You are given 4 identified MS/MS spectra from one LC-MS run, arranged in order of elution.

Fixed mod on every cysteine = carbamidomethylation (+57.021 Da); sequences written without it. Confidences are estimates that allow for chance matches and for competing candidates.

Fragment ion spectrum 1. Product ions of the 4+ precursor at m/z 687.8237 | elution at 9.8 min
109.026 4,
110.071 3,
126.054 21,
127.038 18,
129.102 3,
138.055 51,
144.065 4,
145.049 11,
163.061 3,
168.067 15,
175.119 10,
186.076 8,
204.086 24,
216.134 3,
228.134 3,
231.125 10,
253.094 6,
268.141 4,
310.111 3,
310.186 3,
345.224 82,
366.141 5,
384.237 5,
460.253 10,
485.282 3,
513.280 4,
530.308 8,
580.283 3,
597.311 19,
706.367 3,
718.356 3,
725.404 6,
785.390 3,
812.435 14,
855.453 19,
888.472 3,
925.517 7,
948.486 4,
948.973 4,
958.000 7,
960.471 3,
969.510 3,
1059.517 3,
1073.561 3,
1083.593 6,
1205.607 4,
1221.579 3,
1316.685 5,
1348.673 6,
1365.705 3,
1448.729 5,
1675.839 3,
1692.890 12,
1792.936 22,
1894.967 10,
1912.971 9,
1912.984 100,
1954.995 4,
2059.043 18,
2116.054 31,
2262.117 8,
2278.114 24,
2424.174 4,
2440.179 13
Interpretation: VQREN[Glycan:HexNAc2Hex3Fuc1]GTLSKHDGIR
How sure: 90%
Modifications: an N-glycan of composition HexNAc2Hex3Fuc1 on N5 | Precursor error: -2.3 ppm | Bond coverage: 11 of 14 | Protein: Alpha-1-acid glycoprotein (ORM1, P25227) | Protein positions: 99-113
Explained peaks: Y1+ = 1912.984, y3+ = 345.224, ox HexNAc fragment = 138.055, Y2+ = 2116.054, ox HexNAc = 204.086, Y3+ = 2278.114, y5+ = 597.311, Y0++ = 855.453, Y1+Fuc+ = 2059.043, ox HexNAc-2H2O = 168.067, y7+ = 812.435, Y4+ = 2440.179, y1+ = 175.119, y4+ = 460.253, ox HexNAc-H2O = 186.076, Y2+Fuc+ = 2262.117, y8+ = 925.517, b12-NH3+ = 1348.673, y6+ = 725.404, y10+ = 1083.593, int(HD) = 253.094, b3+ = 384.237, ox HexHexNAc = 366.141, ox HexNAc fragment = 144.065, b4+ = 513.280, b7+ = 785.390, b2+ = 228.134, a4+ = 485.282, y5-NH3+ = 580.283, imm. H = 110.071, int(SK) = 216.134

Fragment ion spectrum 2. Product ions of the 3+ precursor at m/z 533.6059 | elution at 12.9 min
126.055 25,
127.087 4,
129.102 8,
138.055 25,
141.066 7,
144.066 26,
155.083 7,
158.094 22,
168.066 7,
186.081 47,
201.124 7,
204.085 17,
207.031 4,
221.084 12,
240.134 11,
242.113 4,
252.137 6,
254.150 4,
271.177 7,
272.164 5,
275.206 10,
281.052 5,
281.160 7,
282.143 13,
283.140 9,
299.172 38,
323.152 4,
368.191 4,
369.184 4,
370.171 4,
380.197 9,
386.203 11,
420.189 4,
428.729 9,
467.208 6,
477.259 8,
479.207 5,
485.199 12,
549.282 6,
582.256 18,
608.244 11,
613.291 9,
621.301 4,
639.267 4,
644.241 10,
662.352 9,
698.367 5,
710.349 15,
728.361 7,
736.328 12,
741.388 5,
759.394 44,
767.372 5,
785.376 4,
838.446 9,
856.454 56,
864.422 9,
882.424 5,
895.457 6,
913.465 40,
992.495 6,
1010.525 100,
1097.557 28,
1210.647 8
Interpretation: NALSPGPPGQSDKK and O-linked sugar of composition HexNAc1 (+203.079 Da), position not fixed by the fragments
How sure: 90%
Explained peaks: y10+ = 1010.525, y8+ = 856.454, y7+ = 759.394, y9+ = 913.465, b3+ = 299.172, y11+ = 1097.557, ox HexNAc fragment = 144.066, ox HexNAc fragment = 138.055, a2+ = 158.094, ox HexNAc = 204.085, b3-NH3+ = 282.143, int(PGQSD) = 485.199, b4+ = 386.203, y2+ = 275.206, y8-H2O+ = 838.446, y8++ = 428.729, int(PGQSDK) = 613.291, y6+ = 662.352, int(PGQ) = 283.140, y7++ = 380.197, y1-H2O+ = 129.102, y4+ = 477.259, y12+ = 1210.647, int(PG) = 155.083, int(LS) = 201.124, b3-H2O+ = 281.160, ox HexNAc-2H2O = 168.066, a3+ = 271.177, y9-H2O+ = 895.457, y11++ = 549.282, y7-H2O+ = 741.388, Y0++ = 698.367, int(PG-CO) = 127.087, int(SPG) = 242.113, b4-NH3+ = 369.184, int(PGQS) = 370.171, b4-H2O+ = 368.191

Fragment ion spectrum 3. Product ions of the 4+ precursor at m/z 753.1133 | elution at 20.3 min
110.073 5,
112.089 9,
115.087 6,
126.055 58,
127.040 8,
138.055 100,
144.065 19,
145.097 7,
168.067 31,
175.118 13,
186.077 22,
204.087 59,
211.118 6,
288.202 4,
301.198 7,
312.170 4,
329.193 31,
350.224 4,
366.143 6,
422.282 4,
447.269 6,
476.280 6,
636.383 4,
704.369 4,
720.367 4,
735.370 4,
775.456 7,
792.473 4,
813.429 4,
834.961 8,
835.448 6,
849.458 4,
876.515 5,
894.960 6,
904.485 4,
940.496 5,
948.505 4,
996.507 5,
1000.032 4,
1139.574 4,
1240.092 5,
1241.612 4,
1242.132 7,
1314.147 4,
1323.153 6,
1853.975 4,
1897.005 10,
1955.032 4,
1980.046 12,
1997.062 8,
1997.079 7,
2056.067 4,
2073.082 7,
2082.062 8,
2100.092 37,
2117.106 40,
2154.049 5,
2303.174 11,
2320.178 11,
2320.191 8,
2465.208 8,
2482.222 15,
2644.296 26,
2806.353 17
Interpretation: TARPPLREQQFN[Glycan:HexNAc3Hex3]STIR
How sure: 90%
Modifications: an N-glycan of composition HexNAc3Hex3 on N12 | Precursor error: +1.4 ppm | Bond coverage: 6 of 15
Explained peaks: ox HexNAc fragment = 138.055, ox HexNAc = 204.087, Y1+ = 2117.106, ox HexNAc-2H2O = 168.067, b3+ = 329.193, Y4+ = 2644.296, ox HexNAc-H2O = 186.077, ox HexNAc fragment = 144.065, Y5+ = 2806.353, Y3+ = 2482.222, y1+ = 175.118, Y2+ = 2320.191, a2+ = 145.097, a3+ = 301.198, b7-NH3+ = 775.456, y4+ = 476.280, ox HexHexNAc = 366.143, b6+ = 636.383, b7+ = 792.473, y6-NH3+ = 720.367, y2+ = 288.202, b8-NH3+ = 904.485, Y3++ = 1241.612, b3-NH3+ = 312.170

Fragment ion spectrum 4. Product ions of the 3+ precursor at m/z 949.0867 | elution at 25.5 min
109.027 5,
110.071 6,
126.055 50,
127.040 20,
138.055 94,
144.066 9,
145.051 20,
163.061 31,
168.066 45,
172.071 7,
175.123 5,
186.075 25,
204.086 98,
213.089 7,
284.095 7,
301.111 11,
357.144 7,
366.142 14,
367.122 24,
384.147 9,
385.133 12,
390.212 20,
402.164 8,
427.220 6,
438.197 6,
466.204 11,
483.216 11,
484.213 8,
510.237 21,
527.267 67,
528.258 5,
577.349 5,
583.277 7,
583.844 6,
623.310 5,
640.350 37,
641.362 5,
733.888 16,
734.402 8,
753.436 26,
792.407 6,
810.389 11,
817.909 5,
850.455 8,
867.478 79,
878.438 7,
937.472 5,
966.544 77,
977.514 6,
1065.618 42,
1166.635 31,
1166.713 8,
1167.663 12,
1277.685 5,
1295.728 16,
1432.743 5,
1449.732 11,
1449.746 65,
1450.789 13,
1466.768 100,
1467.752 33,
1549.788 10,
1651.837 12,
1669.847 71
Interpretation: GN[Glycan:HexNAc2Hex6]ETVVNLIHNTR
How sure: 90%
Modifications: an N-glycan of composition HexNAc2Hex6 on N2 | Precursor error: -0.4 ppm | Bond coverage: 9 of 12
Explained peaks: Y0+ = 1466.768, ox HexNAc = 204.086, ox HexNAc fragment = 138.055, y7+ = 867.478, y8+ = 966.544, Y1+ = 1669.847, y4+ = 527.267, ox HexNAc-2H2O = 168.066, y9+ = 1065.618, y5+ = 640.350, y6+ = 753.436, ox HexNAc-H2O = 186.075, y4-NH3+ = 510.237, y3+ = 390.212, y11+ = 1295.728, Y0++ = 733.888, ox HexHexNAc = 366.142, b4-NH3+ = 385.133, b3+ = 301.111, b8-NH3+ = 810.389, b5-H2O+ = 483.216, b4-H2O+ = 384.147, ox HexNAc fragment = 144.066, y7-NH3+ = 850.455, b5-NH3+ = 484.213, b4+ = 402.164, b6-NH3+ = 583.277, b2+ = 172.071, y10++ = 583.844, imm. H = 110.071, y11-H2O+ = 1277.685

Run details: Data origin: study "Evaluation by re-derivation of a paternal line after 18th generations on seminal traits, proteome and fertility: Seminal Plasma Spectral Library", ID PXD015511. The sample derives from Oryctolagus cuniculus. Pooled seminal plasma was resolved by 1D SDS-PAGE into 5 slices, in-gel trypsin digested, and analysed by nano-LC (C18, 30 min gradient) on a TripleTOF 5600 in data-dependent acquisition for a spectral library. Sample details: strain: paternal line R; material: seminal plasma; extract: 1D SDS-PAGE gel slices, in-gel trypsin digest. The peptides come from proteins digested with trypsin. For these measurements the instrument was TripleTOF 5600.